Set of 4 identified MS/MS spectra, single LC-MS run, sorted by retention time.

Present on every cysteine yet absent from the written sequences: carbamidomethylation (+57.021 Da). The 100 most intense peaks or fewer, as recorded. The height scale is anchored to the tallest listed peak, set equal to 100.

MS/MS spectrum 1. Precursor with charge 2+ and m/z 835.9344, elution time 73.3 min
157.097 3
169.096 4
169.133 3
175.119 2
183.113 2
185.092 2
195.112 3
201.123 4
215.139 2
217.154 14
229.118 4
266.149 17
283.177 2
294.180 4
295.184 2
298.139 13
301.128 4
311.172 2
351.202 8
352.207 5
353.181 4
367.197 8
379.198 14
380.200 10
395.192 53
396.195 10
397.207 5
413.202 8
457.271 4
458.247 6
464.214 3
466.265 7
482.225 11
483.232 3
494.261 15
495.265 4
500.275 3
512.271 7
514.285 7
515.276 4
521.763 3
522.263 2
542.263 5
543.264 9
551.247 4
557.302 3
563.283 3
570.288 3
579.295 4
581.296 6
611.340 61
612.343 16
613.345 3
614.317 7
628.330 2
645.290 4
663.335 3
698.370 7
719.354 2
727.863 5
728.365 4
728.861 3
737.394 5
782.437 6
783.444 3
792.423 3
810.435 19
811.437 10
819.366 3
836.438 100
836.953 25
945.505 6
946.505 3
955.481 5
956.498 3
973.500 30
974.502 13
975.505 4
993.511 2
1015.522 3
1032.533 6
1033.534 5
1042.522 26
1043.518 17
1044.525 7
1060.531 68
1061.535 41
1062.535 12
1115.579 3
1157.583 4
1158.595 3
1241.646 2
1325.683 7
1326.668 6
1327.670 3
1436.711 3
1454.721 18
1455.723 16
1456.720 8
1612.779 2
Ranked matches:
1) KLEEGGPVYSPPAEVV 99%
Formula: C76H119N17O25
Source protein: Mitochondrial proton/calcium exchanger protein (LETM1, O95202)
Protein positions: 133-148
Observed mass: 1669.854 Da
Peptide ends: one end was not made by the enzyme
Annotation: [(157.097, "int(SP-CO)"), (169.096, "int(PA)"), (185.092, "int(SP)"), (195.112, "int(PP)"), (201.123, "int(EV-CO)"), (217.154, "y(2)"), (229.118, "int(EV)"), (266.149, "int(PPA)"), (298.139, "int(PAE)"), (311.172, "int(GGPV)"), (353.181, "int(SPPA)"), (395.192, "int(PPAE)"), (396.195, "int(PPAE) isotope"), (397.207, "b(8)-NH3++"), (494.261, "int(PPAEV)"), (495.265, "int(PPAEV) isotope"), (500.275, "b(4)"), (514.285, "y(5)"), (521.763, "b(10)-H2O++"), (522.263, "b(10)-H2O++ isotope"), (557.302, "b(5)"), (570.288, "b(11)-H2O++"), (579.295, "b(11)++"), (611.340, "y(6)"), (612.343, "y(6) isotope"), (613.345, "y(6) 2nd isotope"), (614.317, "b(6)"), (663.335, "b(13)++"), (698.370, "y(7)"), (719.354, "b(14)-NH3++"), (727.863, "b(14)++"), (728.365, "b(14)++ isotope"), (728.861, "b(14)++ 2nd isotope"), (782.437, "a(8)"), (783.444, "a(8) isotope"), (792.423, "b(8)-H2O"), (810.435, "b(8)"), (811.437, "b(8) isotope"), (945.505, "a(9)"), (946.505, "a(9) isotope"), (955.481, "b(9)-H2O"), (973.500, "b(9)"), (974.502, "b(9) isotope"), (975.505, "b(9) 2nd isotope"), (1032.533, "a(10)"), (1033.534, "a(10) isotope"), (1042.522, "b(10)-H2O"), (1043.518, "b(10)-H2O isotope"), (1044.525, "b(10)-H2O 2nd isotope"), (1060.531, "b(10)"), (1061.535, "b(10) isotope"), (1062.535, "b(10) 2nd isotope"), (1157.583, "b(11)"), (1158.595, "b(11) isotope"), (1325.683, "b(13)"), (1436.711, "b(14)-H2O"), (1454.721, "b(14)"), (1455.723, "b(14) isotope"), (1456.720, "b(14) 2nd isotope")]

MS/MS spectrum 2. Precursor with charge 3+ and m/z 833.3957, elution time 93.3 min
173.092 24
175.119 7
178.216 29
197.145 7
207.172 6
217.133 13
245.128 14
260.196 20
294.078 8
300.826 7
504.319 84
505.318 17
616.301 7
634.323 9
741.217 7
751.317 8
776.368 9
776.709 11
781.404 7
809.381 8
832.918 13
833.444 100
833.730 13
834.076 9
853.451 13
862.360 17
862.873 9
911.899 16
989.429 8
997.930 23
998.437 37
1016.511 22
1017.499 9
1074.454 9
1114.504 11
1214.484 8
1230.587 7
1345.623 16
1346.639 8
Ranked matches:
1) TAVGPAHFYATNDHYFSDPFLK 90%
Formula: C118H160N28O33
Source protein: Serum paraoxonase/arylesterase 2 (PON2, Q15165)
Protein positions: 170-191
Observed mass: 2497.165 Da
Peptide ends: one end was not made by the enzyme
Annotation: [(173.092, "b(2)"), (217.133, "int(PF-CO)"), (245.128, "int(PF)"), (260.196, "y(2)"), (504.319, "y(4)"), (505.318, "y(4) isotope"), (634.323, "b(7)"), (781.404, "b(8)"), (853.451, "y(7)"), (989.429, "b(18)-NH3++"), (997.930, "b(18)++"), (998.437, "b(18)++ isotope"), (1016.511, "y(8)"), (1230.587, "b(12)"), (1345.623, "b(13)")]

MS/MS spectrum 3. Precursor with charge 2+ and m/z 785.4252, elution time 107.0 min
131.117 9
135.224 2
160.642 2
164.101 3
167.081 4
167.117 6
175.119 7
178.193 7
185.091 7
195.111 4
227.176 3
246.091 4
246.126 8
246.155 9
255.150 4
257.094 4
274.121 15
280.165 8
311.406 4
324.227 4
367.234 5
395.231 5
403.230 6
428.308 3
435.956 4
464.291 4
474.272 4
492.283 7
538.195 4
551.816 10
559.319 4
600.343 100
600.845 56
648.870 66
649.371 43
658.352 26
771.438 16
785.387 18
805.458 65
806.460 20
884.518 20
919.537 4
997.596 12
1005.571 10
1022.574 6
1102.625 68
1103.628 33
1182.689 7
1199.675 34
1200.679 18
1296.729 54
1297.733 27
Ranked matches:
1) ICPPPSIPTFATLR 90%
Formula: C72H116N18O19S
Source protein: Beta-2-glycoprotein 1 (APOH, P02749)
Protein positions: 141-154
Observed mass: 1568.836 Da
Peptide ends: one end was not made by the enzyme
Annotation: [(167.081, "int(PS-H2O)"), (167.117, "int(PP-CO)"), (175.119, "y(1)"), (185.091, "int(PS)"), (195.111, "int(PP)"), (246.126, "a(2)"), (274.121, "b(2)"), (395.231, "int(PPSI)"), (403.230, "y(7)++"), (492.283, "int(PPPSI)"), (551.816, "y(10)++"), (600.343, "y(11)++"), (600.845, "y(11)++ isotope"), (648.870, "y(12)++"), (649.371, "y(12)++ isotope"), (805.458, "y(7)"), (806.460, "y(7) isotope"), (1005.571, "y(9)"), (1102.625, "y(10)"), (1103.628, "y(10) isotope"), (1199.675, "y(11)"), (1200.679, "y(11) isotope"), (1296.729, "y(12)"), (1297.733, "y(12) isotope")]

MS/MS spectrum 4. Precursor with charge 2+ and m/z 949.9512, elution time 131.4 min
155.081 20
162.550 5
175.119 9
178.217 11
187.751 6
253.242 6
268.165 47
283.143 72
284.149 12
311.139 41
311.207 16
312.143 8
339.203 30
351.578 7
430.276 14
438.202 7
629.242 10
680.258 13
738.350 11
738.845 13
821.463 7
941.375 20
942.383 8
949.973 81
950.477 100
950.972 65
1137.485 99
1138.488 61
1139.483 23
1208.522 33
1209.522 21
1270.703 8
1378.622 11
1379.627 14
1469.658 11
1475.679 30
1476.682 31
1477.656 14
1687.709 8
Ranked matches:
1) FYLPGLAPVNFCDEEK 90%
Formula: C88H127N19O26S
Source protein: Transmembrane 9 superfamily member 2 (TM9SF2, Q99805)
Protein positions: 36-51
Observed mass: 1897.888 Da
Peptide ends: one end was not made by the enzyme
Annotation: [(155.081, "int(PG)"), (268.165, "int(LPG)"), (283.143, "a(2)"), (284.149, "a(2) isotope"), (311.139, "b(2)"), (312.143, "b(2) isotope"), (339.203, "int(PGLA)"), (680.258, "y(5)"), (738.350, "y(13)++"), (738.845, "y(13)++ isotope"), (941.375, "y(7)"), (942.383, "y(7) isotope"), (1137.485, "y(9)"), (1138.488, "y(9) isotope"), (1139.483, "y(9) 2nd isotope"), (1208.522, "y(10)"), (1209.522, "y(10) isotope"), (1378.622, "y(12)"), (1379.627, "y(12) isotope"), (1475.679, "y(13)"), (1476.682, "b(13)-H2O"), (1477.656, "b(13)-NH3")]

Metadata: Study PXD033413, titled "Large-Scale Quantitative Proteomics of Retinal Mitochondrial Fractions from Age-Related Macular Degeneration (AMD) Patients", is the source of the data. Species sampled: Homo sapiens. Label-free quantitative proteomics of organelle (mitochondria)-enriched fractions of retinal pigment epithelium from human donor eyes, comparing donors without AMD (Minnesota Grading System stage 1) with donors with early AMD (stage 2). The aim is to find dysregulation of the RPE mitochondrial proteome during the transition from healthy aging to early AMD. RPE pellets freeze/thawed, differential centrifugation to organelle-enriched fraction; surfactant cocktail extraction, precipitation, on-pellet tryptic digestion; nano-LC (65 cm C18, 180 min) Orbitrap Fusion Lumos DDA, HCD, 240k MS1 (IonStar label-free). Conditions of this sample: material: retinal pigment epithelium, organelle-enriched fraction; clinical group: early AMD (Minnesota Grading System stage 2). Digestion protease: trypsin. The instrument in this experiment was Orbitrap Fusion Lumos.